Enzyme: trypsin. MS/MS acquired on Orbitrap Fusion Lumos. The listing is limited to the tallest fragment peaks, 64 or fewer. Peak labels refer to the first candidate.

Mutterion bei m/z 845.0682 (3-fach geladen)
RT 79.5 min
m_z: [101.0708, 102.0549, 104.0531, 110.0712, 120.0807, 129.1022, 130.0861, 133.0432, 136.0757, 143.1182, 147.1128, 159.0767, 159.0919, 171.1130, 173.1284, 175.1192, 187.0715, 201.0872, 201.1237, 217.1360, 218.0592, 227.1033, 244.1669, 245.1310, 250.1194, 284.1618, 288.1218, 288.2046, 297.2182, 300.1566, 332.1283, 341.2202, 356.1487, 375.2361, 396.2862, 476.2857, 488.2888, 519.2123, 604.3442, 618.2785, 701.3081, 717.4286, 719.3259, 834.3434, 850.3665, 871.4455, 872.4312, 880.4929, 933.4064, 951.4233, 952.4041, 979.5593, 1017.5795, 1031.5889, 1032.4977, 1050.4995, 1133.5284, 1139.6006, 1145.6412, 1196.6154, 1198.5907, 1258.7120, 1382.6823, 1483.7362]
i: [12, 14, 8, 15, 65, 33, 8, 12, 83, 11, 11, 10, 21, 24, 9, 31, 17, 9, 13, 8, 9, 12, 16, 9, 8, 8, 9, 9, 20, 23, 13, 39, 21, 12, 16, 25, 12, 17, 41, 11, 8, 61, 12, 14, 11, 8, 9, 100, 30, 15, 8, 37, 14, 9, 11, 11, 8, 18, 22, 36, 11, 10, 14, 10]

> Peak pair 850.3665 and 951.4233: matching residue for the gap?
Taking the difference yields 101.0568, in agreement with threonine (T), residue mass 101.0477.

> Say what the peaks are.
175.1192 (y1), 288.2046 (y2), 375.2361 (y3), 476.2857 (y4), 604.3442 (y5), 717.4286 (y6), 880.4929 (y7), 979.5593 (y8), 1139.6006 (y9), 1196.6154 (y10), 1382.6823 (y12), 1483.7362 (y13), 618.2785 (b5), 719.3259 (b6), 850.3665 (b7), 951.4233 (b8), 1050.4995 (b9), 701.3081 (b6-H2O), 933.4064 (b8-H2O), 1133.5284 (b10-H2O), 159.0767 (internal TG), 173.1284 (internal TV-CO), 187.0715 (internal GE), 201.1237 (internal TV), 218.0592 (internal GC[+57.0215]), 227.1033 (internal PE), 288.1218 (internal TGE), 356.1487 (internal PEE), 519.2123 (internal PEEY), 101.0708 (imm(Q)), 102.0549 (imm(E)), 104.0531 (imm(M)), 133.0432 (imm(C(cam))), 136.0757 (imm(Y))

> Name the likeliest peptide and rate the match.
{"VPEEYTMTVTGEGC[+57.0215]VYLQTSLR": "99%"}

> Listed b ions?
b5, b6, b7, b8 and b9.

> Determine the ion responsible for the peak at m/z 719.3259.
m/z 719.3259 is b6: the first 6 residues (VPEEYT), charge 1+.

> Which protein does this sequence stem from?
Alpha-2-macroglobulin (LOC113922167, A0A6J2D0A8), residues 1309 to 1330.

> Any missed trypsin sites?
Count: 0.